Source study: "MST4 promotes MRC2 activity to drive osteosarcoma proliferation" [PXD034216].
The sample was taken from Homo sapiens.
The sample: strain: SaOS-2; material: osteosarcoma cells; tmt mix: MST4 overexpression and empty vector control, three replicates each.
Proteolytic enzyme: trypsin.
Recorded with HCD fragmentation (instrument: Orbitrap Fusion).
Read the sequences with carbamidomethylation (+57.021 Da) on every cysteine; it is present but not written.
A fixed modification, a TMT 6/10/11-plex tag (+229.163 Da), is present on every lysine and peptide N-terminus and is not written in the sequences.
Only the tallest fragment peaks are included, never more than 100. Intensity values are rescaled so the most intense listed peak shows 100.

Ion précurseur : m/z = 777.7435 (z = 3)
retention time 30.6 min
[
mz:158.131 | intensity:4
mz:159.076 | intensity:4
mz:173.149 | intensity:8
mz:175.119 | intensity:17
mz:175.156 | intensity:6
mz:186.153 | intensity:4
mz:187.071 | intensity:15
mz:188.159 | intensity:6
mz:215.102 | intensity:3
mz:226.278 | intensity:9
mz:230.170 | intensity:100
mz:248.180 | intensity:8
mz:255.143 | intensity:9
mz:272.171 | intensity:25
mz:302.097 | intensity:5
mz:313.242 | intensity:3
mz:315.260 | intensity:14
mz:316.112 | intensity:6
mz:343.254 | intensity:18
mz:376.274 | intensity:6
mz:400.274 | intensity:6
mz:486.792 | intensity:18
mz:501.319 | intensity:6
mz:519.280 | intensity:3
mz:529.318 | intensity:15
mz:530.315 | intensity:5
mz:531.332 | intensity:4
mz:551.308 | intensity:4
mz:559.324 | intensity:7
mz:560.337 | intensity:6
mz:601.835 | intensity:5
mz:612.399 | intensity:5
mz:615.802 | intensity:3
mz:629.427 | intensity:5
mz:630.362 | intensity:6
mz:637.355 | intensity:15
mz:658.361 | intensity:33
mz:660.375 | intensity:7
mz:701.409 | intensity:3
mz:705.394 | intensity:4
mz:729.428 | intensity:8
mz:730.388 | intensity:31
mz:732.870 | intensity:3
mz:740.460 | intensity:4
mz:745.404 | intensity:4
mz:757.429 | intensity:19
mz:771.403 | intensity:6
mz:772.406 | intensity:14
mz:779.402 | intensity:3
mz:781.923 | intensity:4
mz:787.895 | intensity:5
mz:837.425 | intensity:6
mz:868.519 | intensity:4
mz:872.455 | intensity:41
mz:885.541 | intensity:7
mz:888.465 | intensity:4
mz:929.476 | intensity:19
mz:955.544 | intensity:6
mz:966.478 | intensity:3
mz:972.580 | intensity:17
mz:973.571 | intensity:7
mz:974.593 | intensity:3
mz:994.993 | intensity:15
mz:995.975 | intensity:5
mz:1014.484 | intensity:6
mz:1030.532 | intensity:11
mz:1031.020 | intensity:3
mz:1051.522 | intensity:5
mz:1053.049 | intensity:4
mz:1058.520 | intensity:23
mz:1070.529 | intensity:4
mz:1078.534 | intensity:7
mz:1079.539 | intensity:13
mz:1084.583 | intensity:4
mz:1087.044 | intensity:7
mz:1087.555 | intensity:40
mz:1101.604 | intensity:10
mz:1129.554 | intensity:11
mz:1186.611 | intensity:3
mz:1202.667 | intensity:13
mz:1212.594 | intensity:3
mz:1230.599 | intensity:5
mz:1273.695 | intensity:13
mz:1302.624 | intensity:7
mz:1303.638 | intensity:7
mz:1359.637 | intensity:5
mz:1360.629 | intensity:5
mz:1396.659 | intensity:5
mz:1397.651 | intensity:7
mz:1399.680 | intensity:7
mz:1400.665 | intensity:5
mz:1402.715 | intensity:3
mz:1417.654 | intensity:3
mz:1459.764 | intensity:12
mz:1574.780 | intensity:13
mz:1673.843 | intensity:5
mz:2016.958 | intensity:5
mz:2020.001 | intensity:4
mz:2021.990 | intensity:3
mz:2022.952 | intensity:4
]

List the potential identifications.
LGEEVN(+0.98)GEATESQQKPR - high, 99%

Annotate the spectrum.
{"159.076": "GE-CO internal", "175.119": "y1", "187.071": "GE internal", "215.102": "VN(+0.98) internal", "230.170": "tag ion", "255.143": "y2-NH3", "272.171": "y2", "302.097": "N(+0.98)GE internal", "315.260": "a1", "316.112": "GEE internal", "343.254": "b1", "400.274": "b2", "486.792": "y6++", "501.319": "a3", "529.318": "b3", "551.308": "y7++", "601.835": "y8++", "612.399": "y3-NH3", "629.427": "y3", "630.362": "a4", "637.355": "y9++", "658.361": "b4", "701.409": "SQQK internal", "729.428": "a5", "730.388": "y11++", "740.460": "y4-NH3", "757.429": "b5", "787.895": "y12++", "837.425": "y13++", "868.519": "y5-NH3", "872.455": "b6", "885.541": "y5", "929.476": "b7", "955.544": "y6-NH3", "966.478": "y15++", "972.580": "y6", "994.993": "y16++", "1030.532": "b15++", "1058.520": "b8", "1070.529": "b16-NH3++", "1084.583": "y7-NH3", "1101.604": "y7", "1129.554": "b9", "1202.667": "y8", "1212.594": "b10-H2O", "1230.599": "b10", "1273.695": "y9", "1359.637": "b11", "1360.629": "b11 isotope", "1459.764": "y11", "1574.780": "y12", "1673.843": "y13"}

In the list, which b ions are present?
b1, b2, b3, b4, b5, b6, b7, b8, b9, b10, b11 and b15.

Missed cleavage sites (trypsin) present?
It has none.

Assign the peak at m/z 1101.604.
You are looking at y7 at m/z 1101.604, which corresponds to the last 7 residues (ESQQKPR), charge 1+.

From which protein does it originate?
Exonuclease 3'-5' domain-containing protein 2 (EXD2, Q9NVH0), residues 300 to 316.